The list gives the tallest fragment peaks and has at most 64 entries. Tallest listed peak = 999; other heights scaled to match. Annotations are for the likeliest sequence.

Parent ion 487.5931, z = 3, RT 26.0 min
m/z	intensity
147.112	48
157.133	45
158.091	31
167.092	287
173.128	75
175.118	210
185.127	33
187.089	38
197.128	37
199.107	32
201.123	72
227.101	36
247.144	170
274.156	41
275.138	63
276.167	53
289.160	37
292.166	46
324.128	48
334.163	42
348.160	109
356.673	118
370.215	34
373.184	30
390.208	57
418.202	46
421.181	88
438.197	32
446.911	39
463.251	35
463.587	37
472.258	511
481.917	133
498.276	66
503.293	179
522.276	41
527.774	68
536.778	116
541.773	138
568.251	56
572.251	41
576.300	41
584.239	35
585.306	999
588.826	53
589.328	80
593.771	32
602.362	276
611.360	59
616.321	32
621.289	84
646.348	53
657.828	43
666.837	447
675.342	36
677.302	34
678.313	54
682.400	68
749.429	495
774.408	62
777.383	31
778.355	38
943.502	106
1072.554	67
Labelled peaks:
| m/z | ion |
|---|---|
| 158.091 | y1-NH3+ |
| 175.118 | y1+ |
| 199.107 | PE-CO internal |
| 227.101 | PE internal |
| 247.144 | FV internal |
| 274.156 | b2-H2O+ |
| 275.138 | b2-NH3+ |
| 276.167 | y2+ |
| 292.166 | b2+ |
| 324.128 | EH(+57.02) internal |
| 348.160 | b5-NH3++ |
| 356.673 | b5++ |
| 373.184 | y3-NH3+ |
| 390.208 | y3+ |
| 421.181 | PEH(+57.02) internal |
| 463.251 | y7-H2O++ |
| 472.258 | y7++ |
| 481.917 | parent-NH3+++ |
| 503.293 | y4+ |
| 527.774 | b8-NH3++ |
| 536.778 | y8++ |
| 568.251 | PEH(+57.02)F internal |
| 576.300 | y9-H2O++ |
| 585.306 | y9++ |
| 602.362 | y5+ |
| 657.828 | y10-H2O++ |
| 666.837 | y10++ |
| 749.429 | y6+ |
| 943.502 | y7+ |
| 1072.554 | y8+ |
Best hit: KYPEH(+57.02)FVINTR
Est. probability: 90%
PTMs: carbamidomethylation on H5 | Calculated mass: 1459.7572 Da | Mass error: +0.2 ppm | Intensity explained: 71% | Backbone bonds with an ion: 10 of 10 | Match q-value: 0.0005

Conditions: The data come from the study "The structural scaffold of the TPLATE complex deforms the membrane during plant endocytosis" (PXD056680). Biological source: Arabidopsis thaliana. Proteins were subjected to digestion with trypsin.